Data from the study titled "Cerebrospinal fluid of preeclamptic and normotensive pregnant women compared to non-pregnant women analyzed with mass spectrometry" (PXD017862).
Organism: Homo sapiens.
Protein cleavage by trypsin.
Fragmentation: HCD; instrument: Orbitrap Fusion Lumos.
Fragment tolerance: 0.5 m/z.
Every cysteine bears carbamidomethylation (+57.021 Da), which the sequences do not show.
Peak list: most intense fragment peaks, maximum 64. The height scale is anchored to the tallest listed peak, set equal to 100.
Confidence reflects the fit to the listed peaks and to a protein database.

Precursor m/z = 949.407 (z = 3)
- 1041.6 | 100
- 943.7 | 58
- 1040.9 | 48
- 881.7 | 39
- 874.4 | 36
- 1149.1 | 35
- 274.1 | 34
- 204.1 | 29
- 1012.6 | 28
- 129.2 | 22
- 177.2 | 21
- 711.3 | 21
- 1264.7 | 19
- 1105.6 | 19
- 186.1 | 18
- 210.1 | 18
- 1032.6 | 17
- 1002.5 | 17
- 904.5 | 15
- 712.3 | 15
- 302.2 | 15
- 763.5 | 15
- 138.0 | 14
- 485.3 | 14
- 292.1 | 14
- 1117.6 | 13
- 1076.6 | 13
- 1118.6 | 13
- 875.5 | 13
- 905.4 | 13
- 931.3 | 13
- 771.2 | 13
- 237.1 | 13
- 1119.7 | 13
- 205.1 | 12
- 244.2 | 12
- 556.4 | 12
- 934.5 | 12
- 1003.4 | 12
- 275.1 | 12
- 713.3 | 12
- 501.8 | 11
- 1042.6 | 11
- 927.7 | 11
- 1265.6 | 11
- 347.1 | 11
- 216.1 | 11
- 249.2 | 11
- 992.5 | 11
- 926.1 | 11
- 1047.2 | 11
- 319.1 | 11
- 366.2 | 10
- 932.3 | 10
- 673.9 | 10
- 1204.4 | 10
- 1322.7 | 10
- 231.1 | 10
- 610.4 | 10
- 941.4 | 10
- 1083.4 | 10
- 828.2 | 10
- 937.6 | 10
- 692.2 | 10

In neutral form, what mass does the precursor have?
A neutral mass of 2845.199 Da follows from (m/z − 1.00728) × 3.

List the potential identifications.
FNCESKPEAEETCFDKYTGNTYR
ID confidence: secure, 99%

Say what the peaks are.
943.7 p-18^3 | 1040.9 y17^2 | 874.4 y7 | 711.3 y6 | 1264.7 y10 | 1002.5 y8 | 763.5 y12^2 | 1117.6 y9 | 875.5 y7+i | 244.2 b2-18 | 1003.4 y8+i | 501.8 y8^2 | 1265.6 y10+i | 992.5 y16^2 or b8 | 610.4 y5 | 828.2 y13^2

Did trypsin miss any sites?
1 found, after K16.